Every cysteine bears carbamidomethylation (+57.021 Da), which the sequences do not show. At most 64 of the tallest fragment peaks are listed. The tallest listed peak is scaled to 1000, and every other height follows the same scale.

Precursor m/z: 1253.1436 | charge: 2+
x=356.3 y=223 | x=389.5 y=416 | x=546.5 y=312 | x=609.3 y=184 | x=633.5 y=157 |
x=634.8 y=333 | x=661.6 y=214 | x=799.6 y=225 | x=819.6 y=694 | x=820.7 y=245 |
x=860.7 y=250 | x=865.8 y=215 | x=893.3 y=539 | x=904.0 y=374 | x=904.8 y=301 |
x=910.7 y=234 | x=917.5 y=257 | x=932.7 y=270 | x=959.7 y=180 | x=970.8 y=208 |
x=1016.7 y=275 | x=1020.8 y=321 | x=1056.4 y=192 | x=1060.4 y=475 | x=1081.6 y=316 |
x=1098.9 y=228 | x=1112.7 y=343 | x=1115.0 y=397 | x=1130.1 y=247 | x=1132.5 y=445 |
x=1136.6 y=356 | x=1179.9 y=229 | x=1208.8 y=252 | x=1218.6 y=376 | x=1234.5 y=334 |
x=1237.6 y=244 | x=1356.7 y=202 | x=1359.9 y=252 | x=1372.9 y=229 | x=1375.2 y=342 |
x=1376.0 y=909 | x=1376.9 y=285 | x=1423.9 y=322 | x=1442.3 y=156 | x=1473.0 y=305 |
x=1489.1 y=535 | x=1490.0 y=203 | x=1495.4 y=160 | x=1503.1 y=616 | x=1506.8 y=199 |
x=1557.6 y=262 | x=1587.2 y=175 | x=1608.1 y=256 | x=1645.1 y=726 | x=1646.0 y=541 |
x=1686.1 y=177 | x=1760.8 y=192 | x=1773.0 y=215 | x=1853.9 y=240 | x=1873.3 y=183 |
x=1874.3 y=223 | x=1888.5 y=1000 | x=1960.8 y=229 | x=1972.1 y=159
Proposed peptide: FLTALAQDGVINEEALSVTELDR picked at isotope +1 0.75; alternatively FLTALAQDGVIN[+0.9840]EEALSVTELDR 0.15
Species: Homo sapiens
Identified fragments for the first candidate: 546.5: b5; 633.5: y5; 819.6: y7; 820.7: y7 M+1; 860.7: b8; 917.5: b9; 932.7: y8; 1016.7: b10; 1132.5: y10; 1372.9: b13; 1376.0: y12; 1376.9: y12 M+1; 1489.1: y13; 1490.0: y13 M+1; 1645.1: y15; 1646.0: y15 M+1; 1686.1: b16; 1773.0: b17

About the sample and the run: The sample analysed here came from Homo sapiens. Recorded for this sample: strain: MDA-MB-231; material: cells; extract: avidin pulldown of biotinylated proteins. For digestion, trypsin was used. Instrument = LTQ Orbitrap Velos. MS2 resolution: low (0.5 m/z tolerance).